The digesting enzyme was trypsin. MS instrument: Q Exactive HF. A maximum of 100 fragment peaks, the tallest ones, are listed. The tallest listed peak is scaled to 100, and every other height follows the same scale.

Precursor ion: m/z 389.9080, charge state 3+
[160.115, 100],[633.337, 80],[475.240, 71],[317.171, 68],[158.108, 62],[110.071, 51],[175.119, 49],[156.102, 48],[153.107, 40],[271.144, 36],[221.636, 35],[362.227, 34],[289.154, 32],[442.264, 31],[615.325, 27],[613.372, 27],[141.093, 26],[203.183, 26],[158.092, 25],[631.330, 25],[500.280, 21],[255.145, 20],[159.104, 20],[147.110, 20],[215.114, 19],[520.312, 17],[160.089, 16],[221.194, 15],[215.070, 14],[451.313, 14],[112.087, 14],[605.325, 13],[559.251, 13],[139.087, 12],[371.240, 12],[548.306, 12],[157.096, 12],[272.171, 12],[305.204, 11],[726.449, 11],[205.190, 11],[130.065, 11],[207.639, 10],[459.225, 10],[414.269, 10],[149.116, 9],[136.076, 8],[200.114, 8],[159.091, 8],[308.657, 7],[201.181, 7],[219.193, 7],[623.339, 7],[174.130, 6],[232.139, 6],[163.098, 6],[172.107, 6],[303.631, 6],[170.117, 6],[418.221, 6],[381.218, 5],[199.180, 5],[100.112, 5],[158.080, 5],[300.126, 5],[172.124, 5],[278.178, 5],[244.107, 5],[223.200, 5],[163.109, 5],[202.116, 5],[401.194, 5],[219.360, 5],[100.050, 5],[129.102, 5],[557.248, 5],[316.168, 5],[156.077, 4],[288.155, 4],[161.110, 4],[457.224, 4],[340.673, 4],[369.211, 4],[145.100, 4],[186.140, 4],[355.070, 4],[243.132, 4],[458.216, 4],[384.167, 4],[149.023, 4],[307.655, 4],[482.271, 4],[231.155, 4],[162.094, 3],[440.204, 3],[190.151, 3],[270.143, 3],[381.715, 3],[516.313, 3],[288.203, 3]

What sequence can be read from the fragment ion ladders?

From precursor m/z 389.9080 and charge 3+, the neutral mass comes to 1166.702 Da.

The y series goes from the C-terminus, and its starting value is water plus a proton (19.018):
y1 175.119: +156.101 = R
y2 272.171: +97.052 = P
y3 371.240: +99.069 = V
y4 500.280: +129.040 = E
y5 613.372: +113.092 = L/I
y6 726.449: +113.077 = L/I
Gap from the last y ion to MH+: 441.26 = H with the terminal +304.21

The peptide [iTRAQ8plex]-HLLEVPR is the match, with a theoretical mass of 1166.708 Da. The steps do not tell L from I, so the letters chosen there are not shown by the ladders.

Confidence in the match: confident
Fragment matches:
m/z 110.071: immonium H
m/z 175.119: y1
m/z 221.636: b1²⁺
m/z 442.264: b1
m/z 613.372: y5
m/z 158.092: y1-NH3
m/z 500.280: y4
m/z 255.145: y2-NH3
m/z 112.087: immonium R-NH3
m/z 371.240: y3
m/z 272.171: y2
m/z 726.449: y6
m/z 414.269: a1
m/z 278.178: b2²⁺
m/z 482.271: y4-H2O